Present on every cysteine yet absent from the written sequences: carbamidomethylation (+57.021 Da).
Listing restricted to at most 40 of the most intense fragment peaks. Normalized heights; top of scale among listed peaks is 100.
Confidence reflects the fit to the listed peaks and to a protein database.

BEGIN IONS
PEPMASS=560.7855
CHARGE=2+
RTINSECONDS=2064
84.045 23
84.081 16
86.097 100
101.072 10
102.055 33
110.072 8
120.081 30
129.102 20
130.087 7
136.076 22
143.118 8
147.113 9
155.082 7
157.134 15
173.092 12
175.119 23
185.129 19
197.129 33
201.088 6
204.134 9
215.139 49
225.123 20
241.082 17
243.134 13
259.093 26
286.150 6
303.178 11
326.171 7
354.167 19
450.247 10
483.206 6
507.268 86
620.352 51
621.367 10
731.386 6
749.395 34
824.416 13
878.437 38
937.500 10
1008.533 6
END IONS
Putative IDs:
1) ELEELGFQR	99%
Modified residues: none | Formula: C49H77N13O17 | Mass error: +0.4 ppm | Bonds covered: 7 of 8 | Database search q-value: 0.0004 | Measured neutral mass: 1119.556 Da
Assignments: 84.05: Imm-E-H2O, 86.10: Imm-L/I, 101.07: Imm-Q, 102.06: a1, 120.08: Imm-F, 175.12: y1, 215.14: a2, 225.12: b2-H2O, 241.08: internal EE-H2O, 243.13: b2, 259.09: internal EE, 286.15: y2-NH3, 303.18: y2, 354.17: b3-H2O, 450.25: y3, 483.21: b4-H2O, 507.27: y4, 620.35: y5, 731.39: y6-H2O, 749.40: y6, 878.44: y7

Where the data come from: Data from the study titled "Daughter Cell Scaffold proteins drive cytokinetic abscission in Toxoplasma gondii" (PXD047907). The sample originates from Toxoplasma gondii GT1. Sample conditions: material: tachyzoites. The proteins had been digested by trypsin. Acquisition instrument: Q Exactive.